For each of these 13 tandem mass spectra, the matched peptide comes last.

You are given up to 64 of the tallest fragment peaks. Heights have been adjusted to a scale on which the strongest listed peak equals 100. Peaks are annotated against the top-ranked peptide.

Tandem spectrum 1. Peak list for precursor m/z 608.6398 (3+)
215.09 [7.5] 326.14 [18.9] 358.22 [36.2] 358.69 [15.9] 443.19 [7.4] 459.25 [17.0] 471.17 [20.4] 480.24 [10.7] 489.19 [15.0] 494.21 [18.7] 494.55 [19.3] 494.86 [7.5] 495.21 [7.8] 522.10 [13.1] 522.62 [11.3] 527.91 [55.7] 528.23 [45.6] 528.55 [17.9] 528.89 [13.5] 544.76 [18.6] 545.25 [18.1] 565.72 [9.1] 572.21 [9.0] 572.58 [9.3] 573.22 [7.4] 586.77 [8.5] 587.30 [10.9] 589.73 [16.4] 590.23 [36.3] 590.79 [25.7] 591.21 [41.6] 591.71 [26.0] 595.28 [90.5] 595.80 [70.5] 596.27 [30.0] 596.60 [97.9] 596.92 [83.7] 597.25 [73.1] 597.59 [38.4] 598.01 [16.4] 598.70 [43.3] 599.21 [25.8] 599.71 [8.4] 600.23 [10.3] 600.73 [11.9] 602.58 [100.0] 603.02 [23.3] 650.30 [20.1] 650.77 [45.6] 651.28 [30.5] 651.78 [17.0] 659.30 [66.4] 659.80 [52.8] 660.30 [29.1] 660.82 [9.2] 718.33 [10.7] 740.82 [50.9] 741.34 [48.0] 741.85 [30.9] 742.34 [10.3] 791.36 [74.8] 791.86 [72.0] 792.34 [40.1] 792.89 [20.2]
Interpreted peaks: {"y4": 459.25, "y5 +K": 587.30, "y8^2 +EDK": 480.24, "y9^2 +E": 544.76, "y10^2 +T": 595.28, "y11^2 +Q": 659.30, "y12^2 +Y": 741.34, "y13^2 +T": 791.36, "y13^3": 528.23, "b3-18": 326.14, "b6-18": 718.33, "a2": 215.09}
Rank 1: ELTYQTEEDKKNVAR
Assignment confidence: 99%
Matched intensity: 22%
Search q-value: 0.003

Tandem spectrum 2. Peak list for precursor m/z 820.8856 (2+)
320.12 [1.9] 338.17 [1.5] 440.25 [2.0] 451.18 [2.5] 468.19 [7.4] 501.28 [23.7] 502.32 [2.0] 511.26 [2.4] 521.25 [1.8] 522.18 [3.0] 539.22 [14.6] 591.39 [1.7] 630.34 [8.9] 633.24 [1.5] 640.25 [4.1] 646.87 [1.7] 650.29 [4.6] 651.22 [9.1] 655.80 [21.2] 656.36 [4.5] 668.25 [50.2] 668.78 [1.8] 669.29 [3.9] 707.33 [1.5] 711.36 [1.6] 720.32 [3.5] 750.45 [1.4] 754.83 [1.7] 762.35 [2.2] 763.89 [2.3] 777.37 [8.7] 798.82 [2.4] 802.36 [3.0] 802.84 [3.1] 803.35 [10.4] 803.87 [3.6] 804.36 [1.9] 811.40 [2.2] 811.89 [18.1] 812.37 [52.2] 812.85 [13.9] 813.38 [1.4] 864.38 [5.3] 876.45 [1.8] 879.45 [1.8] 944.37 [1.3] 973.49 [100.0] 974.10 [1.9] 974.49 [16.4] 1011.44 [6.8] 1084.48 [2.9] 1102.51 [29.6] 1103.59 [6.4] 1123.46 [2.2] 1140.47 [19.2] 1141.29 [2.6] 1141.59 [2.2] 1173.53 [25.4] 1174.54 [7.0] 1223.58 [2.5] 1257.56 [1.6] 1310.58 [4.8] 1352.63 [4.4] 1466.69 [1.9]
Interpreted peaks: {"y5": 501.28, "y6 +E": 630.34, "y7 +F": 777.37, "y9 +PV": 973.49, "y10 +E": 1102.51, "y11 +A": 1173.53, "y12 +H": 1310.58, "y12^2": 655.80, "y13^2 +E": 720.32, "y14^2 +S": 763.89, "b4": 468.19, "b5 +A": 539.22, "b6 +E": 668.25, "b8 +PV": 864.38, "b9 +F": 1011.44, "b10 +E": 1140.47, "b14": 1466.69, "y10-18": 1084.48, "b4-17": 451.18, "b5-17": 522.18, "b6-18": 650.29, "b6-17": 651.22, "b10-17": 1123.46, "a4": 440.25, "a5": 511.26, "a6": 640.25, "precursor-18^2": 812.37, "y5 isotope": 502.32, "y10 isotope": 1103.59, "b10 isotope": 1141.29, "y11 isotope": 1174.54}
Rank 1: NSEHAEPVFEPATGR
Assignment confidence: 99%
Matched intensity: 78%
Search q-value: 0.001

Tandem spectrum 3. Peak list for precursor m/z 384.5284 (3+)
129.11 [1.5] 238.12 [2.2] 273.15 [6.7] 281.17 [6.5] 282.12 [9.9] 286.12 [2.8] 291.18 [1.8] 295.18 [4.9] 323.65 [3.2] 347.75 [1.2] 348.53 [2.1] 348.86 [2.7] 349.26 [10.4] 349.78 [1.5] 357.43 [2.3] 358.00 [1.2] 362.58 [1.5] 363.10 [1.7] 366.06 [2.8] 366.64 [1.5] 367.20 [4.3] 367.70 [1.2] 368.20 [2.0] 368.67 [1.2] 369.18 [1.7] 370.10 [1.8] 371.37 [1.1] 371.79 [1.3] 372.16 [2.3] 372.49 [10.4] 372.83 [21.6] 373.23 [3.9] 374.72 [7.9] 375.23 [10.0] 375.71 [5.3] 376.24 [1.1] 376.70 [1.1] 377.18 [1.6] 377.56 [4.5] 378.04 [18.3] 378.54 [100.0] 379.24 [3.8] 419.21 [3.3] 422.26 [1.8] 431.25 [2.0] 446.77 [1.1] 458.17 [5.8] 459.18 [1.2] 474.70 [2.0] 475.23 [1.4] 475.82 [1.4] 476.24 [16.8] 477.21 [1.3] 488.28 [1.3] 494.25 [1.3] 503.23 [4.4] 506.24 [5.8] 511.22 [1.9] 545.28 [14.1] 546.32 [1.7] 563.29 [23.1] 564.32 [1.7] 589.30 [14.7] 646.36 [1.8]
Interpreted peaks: {"y4": 419.21, "y5 +S": 506.24, "y6 +G": 563.29, "y6^2": 282.12, "b4": 476.24, "b5 +L": 589.30, "b5^2": 295.18, "b6^2 +G": 323.65, "b7^2 +S": 367.20, "b8^2 +Q": 431.25, "b9^2 +S": 474.70, "y6-18": 545.28, "b3-17": 372.16, "b4-18": 458.17, "precursor-18^3": 378.54, "b4-18 isotope": 459.18, "b4 isotope": 477.21, "y6-18 isotope": 546.32, "y6 isotope": 564.32}
Rank 1: KMESLGSQSGK
Assignment confidence: 99%
Matched intensity: 57%
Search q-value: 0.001

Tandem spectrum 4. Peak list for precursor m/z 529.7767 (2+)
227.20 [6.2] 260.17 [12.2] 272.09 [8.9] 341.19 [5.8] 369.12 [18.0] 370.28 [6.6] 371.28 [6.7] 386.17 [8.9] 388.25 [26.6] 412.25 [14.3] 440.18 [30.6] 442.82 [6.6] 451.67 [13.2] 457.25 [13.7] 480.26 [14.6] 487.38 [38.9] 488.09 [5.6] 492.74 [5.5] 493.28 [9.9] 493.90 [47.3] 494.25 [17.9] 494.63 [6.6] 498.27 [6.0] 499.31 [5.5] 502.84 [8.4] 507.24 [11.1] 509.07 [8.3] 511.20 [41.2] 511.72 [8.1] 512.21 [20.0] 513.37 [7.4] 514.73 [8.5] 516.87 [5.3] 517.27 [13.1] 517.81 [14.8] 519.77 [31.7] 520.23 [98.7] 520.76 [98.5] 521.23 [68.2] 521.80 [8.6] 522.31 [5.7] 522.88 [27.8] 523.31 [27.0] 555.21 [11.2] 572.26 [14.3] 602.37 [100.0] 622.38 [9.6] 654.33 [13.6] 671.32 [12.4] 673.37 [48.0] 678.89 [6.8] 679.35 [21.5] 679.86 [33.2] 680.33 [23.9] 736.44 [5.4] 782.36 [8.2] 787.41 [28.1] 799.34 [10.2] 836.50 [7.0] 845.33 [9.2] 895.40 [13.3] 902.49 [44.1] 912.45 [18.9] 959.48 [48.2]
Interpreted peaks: {"y2 +IK": 260.17, "y3 +Q": 388.25, "y4 +V": 487.38, "y5 +D": 602.37, "y6 +A": 673.37, "y7 +N": 787.41, "y8 +D": 902.49, "y9 +G": 959.48, "y9^2": 480.26, "b3 +VGD": 272.09, "b4 +N": 386.17, "b5 +A": 457.25, "b6 +D": 572.26, "b7 +V": 671.32, "b8 +Q": 799.34, "b9 +I": 912.45, "y3-17": 371.28, "y8-18^2": 442.82, "b4-17": 369.12, "b5-17": 440.18, "b6-17": 555.21, "b7-17": 654.33, "b8-17": 782.36, "b9-17": 895.40, "precursor-18^2": 520.76}
Rank 1: VGDNADVQIK
Assignment confidence: 99%
Matched intensity: 49%
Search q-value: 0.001

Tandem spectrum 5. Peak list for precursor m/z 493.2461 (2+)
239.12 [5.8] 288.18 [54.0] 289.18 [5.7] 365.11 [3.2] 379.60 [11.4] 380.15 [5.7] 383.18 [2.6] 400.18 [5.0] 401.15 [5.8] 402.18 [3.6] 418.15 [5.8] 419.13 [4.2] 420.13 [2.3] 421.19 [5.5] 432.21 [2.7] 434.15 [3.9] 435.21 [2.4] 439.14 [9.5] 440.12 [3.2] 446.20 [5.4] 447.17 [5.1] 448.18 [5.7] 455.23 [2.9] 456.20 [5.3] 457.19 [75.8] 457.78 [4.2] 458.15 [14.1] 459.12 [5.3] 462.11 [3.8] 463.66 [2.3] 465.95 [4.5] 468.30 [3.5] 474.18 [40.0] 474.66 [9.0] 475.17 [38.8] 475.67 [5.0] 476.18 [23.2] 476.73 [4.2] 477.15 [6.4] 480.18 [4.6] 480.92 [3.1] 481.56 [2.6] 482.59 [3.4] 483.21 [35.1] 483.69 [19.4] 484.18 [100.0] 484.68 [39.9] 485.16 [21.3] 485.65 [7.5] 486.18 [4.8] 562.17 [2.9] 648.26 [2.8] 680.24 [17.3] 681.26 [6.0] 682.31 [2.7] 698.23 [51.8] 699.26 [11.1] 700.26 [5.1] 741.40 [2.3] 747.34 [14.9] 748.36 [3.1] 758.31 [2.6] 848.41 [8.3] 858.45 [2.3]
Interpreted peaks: {"y2 +LR": 288.18, "y5 +NMD": 648.26, "y6 +V": 747.34, "y7 +T": 848.41, "b2 +HT": 239.12, "b6": 698.23, "b4-18": 434.15, "b6-18": 680.24, "precursor-18^2": 484.18, "b6 isotope": 699.26, "y6 isotope": 748.36}
Rank 1: HTVNMDLR
Assignment confidence: 90%
Matched intensity: 35%
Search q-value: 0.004

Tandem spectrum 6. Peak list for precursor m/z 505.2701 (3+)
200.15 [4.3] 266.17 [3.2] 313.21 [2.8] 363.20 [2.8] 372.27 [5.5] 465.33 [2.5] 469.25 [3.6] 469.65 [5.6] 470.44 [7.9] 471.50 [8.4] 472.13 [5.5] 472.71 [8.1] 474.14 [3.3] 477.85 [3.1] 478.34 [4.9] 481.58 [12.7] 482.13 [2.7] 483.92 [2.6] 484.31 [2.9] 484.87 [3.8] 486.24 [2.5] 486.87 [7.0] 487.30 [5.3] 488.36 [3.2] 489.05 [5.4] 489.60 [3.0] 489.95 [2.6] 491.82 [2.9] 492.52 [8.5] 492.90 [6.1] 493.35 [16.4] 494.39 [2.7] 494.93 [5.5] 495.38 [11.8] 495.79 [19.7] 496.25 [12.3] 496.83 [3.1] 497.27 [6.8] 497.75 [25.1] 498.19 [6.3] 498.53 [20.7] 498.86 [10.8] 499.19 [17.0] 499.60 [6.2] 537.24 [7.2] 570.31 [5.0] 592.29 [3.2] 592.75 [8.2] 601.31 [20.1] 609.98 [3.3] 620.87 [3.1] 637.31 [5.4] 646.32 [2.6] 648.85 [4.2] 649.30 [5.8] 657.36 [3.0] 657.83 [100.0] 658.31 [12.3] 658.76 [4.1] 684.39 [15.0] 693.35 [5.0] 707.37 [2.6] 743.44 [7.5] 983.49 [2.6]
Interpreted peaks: {"y5": 646.32, "y6 +P": 743.44, "y6^2": 372.27, "y9^2 +ESN": 537.24, "y10^2 +Q": 601.31, "y11^2 +L": 657.83, "y12^3 +K": 481.58, "b2 +AK": 200.15, "b3 +L": 313.21, "b6 +QES": 657.36, "b9 +NPD": 983.49, "b9^2": 492.52, "b12^2 +RVE": 684.39, "y10-17^2 or y10-18^2": 592.75}
Rank 1: AKLQESNPDRVEK
Assignment confidence: 99%
Matched intensity: 38%
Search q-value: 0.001

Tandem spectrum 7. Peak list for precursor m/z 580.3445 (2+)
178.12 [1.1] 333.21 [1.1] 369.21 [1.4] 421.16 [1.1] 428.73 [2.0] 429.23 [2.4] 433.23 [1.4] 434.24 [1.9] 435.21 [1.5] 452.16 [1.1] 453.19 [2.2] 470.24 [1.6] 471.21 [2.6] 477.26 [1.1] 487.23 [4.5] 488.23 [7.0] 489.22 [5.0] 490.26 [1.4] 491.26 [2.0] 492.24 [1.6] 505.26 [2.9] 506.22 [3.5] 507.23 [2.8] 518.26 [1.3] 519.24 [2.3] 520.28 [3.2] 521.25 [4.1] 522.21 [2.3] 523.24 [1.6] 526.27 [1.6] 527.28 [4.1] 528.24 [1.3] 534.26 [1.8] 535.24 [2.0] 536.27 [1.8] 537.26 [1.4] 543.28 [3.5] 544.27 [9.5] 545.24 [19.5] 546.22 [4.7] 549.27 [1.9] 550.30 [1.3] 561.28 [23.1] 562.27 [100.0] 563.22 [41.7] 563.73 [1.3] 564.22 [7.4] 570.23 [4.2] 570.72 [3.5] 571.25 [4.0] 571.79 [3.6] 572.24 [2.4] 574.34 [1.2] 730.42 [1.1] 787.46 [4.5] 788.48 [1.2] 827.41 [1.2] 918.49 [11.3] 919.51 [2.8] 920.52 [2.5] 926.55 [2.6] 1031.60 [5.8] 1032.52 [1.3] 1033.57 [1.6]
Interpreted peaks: {"y9": 787.46, "y10 +M": 918.49, "y11 +I": 1031.60, "b5": 487.23, "b10": 926.55, "y9 isotope": 788.48, "y10 isotope": 919.51, "y11 isotope": 1032.52}
Rank 1: KIMGGVGLAVSK
Assignment confidence: 90%
Matched intensity: 10%
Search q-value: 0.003

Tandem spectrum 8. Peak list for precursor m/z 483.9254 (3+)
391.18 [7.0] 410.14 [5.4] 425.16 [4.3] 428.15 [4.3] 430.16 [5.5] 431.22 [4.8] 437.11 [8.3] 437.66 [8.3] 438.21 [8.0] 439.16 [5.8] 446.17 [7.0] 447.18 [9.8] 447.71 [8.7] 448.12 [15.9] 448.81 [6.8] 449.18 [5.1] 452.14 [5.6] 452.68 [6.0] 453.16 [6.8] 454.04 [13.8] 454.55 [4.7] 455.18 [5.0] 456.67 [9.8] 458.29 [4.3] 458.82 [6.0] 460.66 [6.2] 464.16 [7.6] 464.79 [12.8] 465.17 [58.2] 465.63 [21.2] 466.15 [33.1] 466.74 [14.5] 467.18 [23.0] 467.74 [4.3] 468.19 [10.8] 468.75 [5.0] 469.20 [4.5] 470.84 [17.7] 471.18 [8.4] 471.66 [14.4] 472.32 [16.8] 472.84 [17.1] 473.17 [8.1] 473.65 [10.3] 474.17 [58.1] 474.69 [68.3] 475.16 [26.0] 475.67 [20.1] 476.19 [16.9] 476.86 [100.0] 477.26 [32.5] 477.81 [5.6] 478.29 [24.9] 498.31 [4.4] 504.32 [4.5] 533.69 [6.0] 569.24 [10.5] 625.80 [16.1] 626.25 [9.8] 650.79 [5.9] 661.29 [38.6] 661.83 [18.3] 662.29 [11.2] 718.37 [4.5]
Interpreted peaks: {"y4": 504.32, "y6 +DV": 718.37, "y12^2": 625.80, "y13^2 +A": 661.29, "b10^2": 474.17, "b7 or y11^2": 569.24}
Rank 1: KALAAGGYDVDKNK
Assignment confidence: 95%
Matched intensity: 14%
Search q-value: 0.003

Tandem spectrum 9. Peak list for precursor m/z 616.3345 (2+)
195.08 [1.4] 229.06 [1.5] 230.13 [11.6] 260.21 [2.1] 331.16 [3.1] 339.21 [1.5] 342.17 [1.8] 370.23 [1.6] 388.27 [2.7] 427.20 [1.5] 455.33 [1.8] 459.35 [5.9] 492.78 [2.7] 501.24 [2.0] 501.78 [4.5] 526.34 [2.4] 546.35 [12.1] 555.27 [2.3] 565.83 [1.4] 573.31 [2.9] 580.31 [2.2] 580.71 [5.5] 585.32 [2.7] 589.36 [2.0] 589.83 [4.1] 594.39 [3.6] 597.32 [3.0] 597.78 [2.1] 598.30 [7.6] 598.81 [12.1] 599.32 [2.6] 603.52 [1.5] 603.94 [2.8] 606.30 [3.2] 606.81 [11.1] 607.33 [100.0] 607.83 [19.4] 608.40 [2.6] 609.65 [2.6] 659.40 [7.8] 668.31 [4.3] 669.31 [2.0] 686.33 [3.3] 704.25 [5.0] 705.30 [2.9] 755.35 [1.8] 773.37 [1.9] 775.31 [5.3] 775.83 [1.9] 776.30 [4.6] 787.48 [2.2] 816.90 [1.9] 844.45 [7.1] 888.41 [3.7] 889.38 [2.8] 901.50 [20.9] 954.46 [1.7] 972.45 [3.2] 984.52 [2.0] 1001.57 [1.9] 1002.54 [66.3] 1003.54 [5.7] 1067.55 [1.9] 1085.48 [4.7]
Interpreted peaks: {"y2 +LK": 260.21, "y4 +AQ": 459.35, "y5 +S": 546.35, "y6 +L": 659.40, "y7 +Q": 787.48, "y9 +GG": 901.50, "y10 +T": 1002.54, "y10^2": 501.78, "b2 +TQ": 230.13, "b3 +T": 331.16, "b6 +GGQ": 573.31, "b7 +L": 686.33, "b8 +S": 773.37, "b10 +AQ": 972.45, "b11 +L": 1085.48, "y10-18": 984.52, "b5-18": 427.20, "b6-18": 555.27, "b7-18": 668.31, "b8-18": 755.35, "b10-18": 954.46, "b11-18": 1067.55, "precursor-18^2": 607.33, "y10 isotope": 1003.54}
Rank 1: TQTGGQLSAQLK
Assignment confidence: 99%
Matched intensity: 65%
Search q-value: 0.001

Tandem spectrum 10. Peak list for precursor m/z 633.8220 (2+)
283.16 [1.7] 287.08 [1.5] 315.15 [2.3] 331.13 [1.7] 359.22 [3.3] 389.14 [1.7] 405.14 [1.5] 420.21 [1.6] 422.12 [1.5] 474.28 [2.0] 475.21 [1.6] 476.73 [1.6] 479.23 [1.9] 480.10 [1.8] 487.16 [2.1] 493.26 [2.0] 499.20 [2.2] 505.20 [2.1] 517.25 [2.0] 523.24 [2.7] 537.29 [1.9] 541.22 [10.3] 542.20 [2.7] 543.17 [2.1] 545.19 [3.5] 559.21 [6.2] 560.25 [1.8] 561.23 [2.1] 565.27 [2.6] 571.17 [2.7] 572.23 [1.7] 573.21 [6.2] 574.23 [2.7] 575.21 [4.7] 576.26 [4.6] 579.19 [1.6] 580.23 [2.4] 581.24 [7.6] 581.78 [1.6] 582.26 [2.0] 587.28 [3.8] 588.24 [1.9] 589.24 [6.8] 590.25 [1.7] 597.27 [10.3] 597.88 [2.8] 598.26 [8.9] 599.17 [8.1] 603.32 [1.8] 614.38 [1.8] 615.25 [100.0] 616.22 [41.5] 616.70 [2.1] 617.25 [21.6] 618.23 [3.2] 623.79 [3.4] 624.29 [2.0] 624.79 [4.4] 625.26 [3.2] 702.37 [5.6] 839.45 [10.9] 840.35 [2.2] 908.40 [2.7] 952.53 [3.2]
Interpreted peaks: {"y3 +ALR": 359.22, "y4 +D": 474.28, "y5 +D": 589.24, "y6 +L": 702.37, "y7 +H": 839.45, "y8 +L": 952.53, "y9^2 +Q": 541.22, "b3 +DAQ": 315.15, "b5 +LH": 565.27, "b8 +LDD": 908.40, "precursor-18^2": 624.79, "y5 isotope": 590.25, "y7 isotope": 840.35}
Rank 1: DAQLHLDDALR
Assignment confidence: 95%
Matched intensity: 16%
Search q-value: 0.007

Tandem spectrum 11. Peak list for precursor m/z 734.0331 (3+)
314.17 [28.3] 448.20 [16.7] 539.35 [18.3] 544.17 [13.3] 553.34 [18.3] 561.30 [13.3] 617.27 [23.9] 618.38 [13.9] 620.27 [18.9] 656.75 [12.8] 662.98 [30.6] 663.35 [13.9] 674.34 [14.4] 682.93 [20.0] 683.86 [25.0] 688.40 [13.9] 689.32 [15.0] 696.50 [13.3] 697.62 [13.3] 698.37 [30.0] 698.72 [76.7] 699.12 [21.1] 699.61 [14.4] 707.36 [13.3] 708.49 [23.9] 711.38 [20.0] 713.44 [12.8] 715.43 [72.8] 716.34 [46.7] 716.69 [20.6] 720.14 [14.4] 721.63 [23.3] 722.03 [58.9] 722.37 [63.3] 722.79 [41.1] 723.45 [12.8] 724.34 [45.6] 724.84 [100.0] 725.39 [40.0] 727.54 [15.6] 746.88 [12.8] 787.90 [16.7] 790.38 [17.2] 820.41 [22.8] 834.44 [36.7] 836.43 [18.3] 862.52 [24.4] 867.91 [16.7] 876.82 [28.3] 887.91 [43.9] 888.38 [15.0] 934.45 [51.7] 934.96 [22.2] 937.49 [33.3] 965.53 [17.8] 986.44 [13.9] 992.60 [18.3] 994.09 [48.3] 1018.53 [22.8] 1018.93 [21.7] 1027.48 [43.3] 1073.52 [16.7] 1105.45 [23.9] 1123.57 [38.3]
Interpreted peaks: {"y4": 448.20, "y5 +I": 561.30, "y6 +F": 708.49, "y7 +Q": 836.43, "y8 +E": 965.53, "y10 +GT": 1123.57, "y12^2 +NE": 683.86, "y19^3": 696.50, "b8": 834.44, "b10^2 +NE": 539.35, "b13^2 +GTE": 682.93, "b14^2 +Q": 746.88, "b15^2 +F": 820.41, "b16^2 +I": 876.82, "b17^2 +D": 934.45, "b19^2 +SV": 1027.48}
Rank 1: LGEHNIAVNEGTEQFIDSVK
Assignment confidence: 90%
Matched intensity: 23%
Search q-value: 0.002

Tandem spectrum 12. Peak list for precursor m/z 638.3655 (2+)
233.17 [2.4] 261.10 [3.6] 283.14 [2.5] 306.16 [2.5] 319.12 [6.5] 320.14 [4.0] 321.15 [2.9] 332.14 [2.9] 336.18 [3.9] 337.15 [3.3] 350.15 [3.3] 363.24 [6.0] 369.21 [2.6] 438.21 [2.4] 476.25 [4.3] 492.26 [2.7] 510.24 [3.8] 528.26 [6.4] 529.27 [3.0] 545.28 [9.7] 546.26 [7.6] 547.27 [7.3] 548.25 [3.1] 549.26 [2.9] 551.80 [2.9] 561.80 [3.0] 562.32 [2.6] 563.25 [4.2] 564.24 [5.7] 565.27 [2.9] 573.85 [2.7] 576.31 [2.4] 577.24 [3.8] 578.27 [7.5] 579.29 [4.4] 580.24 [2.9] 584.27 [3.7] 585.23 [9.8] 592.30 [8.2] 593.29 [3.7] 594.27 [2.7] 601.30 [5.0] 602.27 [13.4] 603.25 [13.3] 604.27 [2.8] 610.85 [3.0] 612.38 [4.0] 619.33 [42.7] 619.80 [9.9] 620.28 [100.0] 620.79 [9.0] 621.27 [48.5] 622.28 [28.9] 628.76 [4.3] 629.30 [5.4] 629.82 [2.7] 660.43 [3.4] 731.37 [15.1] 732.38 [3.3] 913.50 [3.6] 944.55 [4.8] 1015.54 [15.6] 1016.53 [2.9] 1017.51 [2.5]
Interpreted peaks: {"y3 +SEK": 363.24, "y4 +L": 476.25, "y5 +A": 547.27, "y6 +L": 660.43, "y7 +A": 731.37, "y9 +NV": 944.55, "y10 +A": 1015.54, "b2 +FL": 261.10, "b3 +A": 332.14, "b5 +NV": 545.28, "b9": 913.50, "b5-17": 528.26, "a2": 233.17, "y5 isotope": 548.25, "y7 isotope": 732.38, "y10 isotope": 1016.53}
Rank 1: FLANVALALSEK
Assignment confidence: 90%
Matched intensity: 18%
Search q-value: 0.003

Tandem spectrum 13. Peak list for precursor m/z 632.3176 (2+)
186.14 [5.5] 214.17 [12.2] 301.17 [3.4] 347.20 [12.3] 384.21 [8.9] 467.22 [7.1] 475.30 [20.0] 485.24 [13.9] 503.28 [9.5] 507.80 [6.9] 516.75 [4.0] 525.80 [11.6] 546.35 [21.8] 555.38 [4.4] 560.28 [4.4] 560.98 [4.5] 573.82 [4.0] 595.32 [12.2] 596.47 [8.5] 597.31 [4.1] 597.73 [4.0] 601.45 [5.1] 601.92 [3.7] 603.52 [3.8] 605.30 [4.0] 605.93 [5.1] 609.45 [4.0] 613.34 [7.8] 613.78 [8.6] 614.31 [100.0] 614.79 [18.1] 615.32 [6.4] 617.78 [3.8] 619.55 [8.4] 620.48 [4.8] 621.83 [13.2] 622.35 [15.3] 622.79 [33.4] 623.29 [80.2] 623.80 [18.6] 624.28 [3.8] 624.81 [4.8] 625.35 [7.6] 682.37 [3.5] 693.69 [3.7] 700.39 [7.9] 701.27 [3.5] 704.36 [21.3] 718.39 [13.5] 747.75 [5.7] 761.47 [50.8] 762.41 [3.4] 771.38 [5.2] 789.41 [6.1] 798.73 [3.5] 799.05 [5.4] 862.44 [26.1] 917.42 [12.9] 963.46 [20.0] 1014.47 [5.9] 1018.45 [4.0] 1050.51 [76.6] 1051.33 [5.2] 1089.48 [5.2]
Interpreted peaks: {"y3 +TAR": 347.20, "y4 +Q": 475.30, "y5 +A": 546.35, "y7 +AS": 704.36, "y8 +G": 761.47, "y9 +T": 862.44, "y10 +T": 963.46, "y11 +S": 1050.51, "y11^2": 525.80, "b2 +NV": 214.17, "b3 +S": 301.17, "b5 +TT": 503.28, "b6 +G": 560.28, "b8 +AS": 718.39, "b9 +A": 789.41, "b10 +Q": 917.42, "b11 +T": 1018.45, "b12 +A": 1089.48, "b4-18": 384.21, "b5-18": 485.24, "b7-18": 613.34, "b7-17": 614.31, "b8-18": 700.39, "b9-18": 771.38, "a2": 186.14, "precursor-18^2": 623.29, "y8 isotope": 762.41, "y11 isotope": 1051.33}
Rank 1: NVSTTGASAQTAR
Assignment confidence: 99%
Matched intensity: 68%
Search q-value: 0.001

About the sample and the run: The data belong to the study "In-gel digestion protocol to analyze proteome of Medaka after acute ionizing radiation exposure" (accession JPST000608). Adult wild-type Medaka were either sham-exposed or acutely exposed to 0.5 Gy of caesium-137 gamma radiation, then dissected 24 h later into carcasses, organs and intestines. Tissue proteomes were compared by SDS-PAGE lane fractionation, in-gel tryptic digestion and LC-MS/MS to find radiation-responsive proteins. Chloroform/methanol/water homogenization, SDS-PAGE, each lane cut into 10 sections, in-gel DTT/iodoacetamide reduction-alkylation and trypsin digestion; nanoLC C18 PepMap 90 min gradient, Orbitrap Fusion, ion-trap CID MS2 top-speed. The sample was digested using trypsin. MS2 resolution: low (0.5 m/z tolerance).